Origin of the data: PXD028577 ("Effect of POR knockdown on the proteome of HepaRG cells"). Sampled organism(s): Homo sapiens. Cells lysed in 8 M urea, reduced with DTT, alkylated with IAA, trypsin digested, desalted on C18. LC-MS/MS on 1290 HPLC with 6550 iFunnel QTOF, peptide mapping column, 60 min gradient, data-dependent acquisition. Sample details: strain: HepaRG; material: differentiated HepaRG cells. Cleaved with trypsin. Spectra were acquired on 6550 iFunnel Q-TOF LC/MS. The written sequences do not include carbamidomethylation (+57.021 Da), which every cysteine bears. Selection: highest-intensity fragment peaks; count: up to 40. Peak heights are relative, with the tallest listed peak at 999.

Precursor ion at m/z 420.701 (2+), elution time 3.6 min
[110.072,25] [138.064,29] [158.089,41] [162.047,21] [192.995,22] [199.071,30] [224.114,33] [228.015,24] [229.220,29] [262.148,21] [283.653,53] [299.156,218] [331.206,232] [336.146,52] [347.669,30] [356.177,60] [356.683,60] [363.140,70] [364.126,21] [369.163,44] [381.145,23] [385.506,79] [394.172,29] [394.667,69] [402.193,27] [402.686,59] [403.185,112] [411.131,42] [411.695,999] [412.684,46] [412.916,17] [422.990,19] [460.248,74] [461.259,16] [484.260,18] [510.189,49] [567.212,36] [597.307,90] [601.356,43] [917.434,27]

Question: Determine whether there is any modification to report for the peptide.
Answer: No reportable modification.

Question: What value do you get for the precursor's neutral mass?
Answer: Applying (m/z − 1.00728) × 2 yields 839.387 Da.

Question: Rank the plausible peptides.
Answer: ENHEGVR (prob. 0.98)

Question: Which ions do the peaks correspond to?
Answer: immonium H = 110.072 | y1-NH3 = 158.089 | y5²⁺ = 299.156 | y3 = 331.206 | y6²⁺ = 356.177 | b3-H2O = 363.140 | b3-NH3 = 364.126 | b3 = 381.145 | prec-H2O²⁺ = 411.695 | y4 = 460.248 | b4 = 510.189 | b5 = 567.212 | y5 = 597.307